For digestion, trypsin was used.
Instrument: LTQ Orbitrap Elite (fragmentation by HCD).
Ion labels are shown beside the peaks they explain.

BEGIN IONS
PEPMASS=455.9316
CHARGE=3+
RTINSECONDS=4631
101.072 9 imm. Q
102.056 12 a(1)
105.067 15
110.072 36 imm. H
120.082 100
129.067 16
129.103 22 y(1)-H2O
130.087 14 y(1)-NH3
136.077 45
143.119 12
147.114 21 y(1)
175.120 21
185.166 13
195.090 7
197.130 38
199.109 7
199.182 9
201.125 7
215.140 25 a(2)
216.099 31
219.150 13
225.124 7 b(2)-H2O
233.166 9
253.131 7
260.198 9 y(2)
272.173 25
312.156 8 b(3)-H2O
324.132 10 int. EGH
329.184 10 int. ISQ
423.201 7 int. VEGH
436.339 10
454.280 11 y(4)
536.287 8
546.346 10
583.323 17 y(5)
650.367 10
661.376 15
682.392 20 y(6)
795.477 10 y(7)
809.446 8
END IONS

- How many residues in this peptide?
  Number of residues: 12.

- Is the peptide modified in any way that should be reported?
  Nope.

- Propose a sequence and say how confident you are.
  1. EISQLLVEGHLK [0.99]